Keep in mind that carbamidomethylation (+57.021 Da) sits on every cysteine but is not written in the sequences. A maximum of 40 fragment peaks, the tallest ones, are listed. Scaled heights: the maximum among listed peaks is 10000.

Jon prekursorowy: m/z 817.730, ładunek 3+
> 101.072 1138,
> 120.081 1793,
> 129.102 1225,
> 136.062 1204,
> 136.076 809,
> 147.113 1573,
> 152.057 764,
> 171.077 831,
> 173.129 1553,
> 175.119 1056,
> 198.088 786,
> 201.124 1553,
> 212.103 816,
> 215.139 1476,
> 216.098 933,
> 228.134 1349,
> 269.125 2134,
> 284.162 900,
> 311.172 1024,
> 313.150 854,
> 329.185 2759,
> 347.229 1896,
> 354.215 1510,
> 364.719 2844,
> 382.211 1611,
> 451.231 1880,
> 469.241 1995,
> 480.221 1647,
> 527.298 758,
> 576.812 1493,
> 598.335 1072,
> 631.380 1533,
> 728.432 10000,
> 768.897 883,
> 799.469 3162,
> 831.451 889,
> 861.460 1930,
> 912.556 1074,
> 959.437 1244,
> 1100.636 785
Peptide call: GGITGTGEGQTPS(ph)QSTLAPGGGISIK
Probability correct: 0.50
Other contenders: GGITGTGEGQT(ph)PSQSTLAPGGGISIK (prob. 0.30)
Measured neutral mass: 2450.168 Da
Peak identities, assuming the first:
147.113 → y1
347.229 → y3
631.380 → y7
728.432 → y8
364.719 → y8++
799.469 → y9
912.556 → y10
1100.636 → y12
228.134 → b3
329.185 → b4
959.437 → b11
129.102 → y1-H2O
311.172 → b4-H2O
469.241 → b6-H2O
173.129 → internal IS-CO
198.088 → internal QS-H2O
201.124 → internal IS
212.103 → internal PGG
215.139 → internal IT
216.098 → internal QS
269.125 → internal PGGG
382.211 → internal PGGGI
101.072 → imm. Q

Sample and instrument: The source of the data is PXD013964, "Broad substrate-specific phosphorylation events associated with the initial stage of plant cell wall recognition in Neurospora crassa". organism=Neurospora crassa. Conditions of this sample: strain: FGSC 2489; genotype: wild type; medium: Vogel's salts, pre-grown on 2% sucrose; treatment: cellobiose; dose: 0.5%; time: 2 minute; extract: IMAC phosphopeptide enrichment. Proteolysis: trypsin. Acquired on Q Exactive.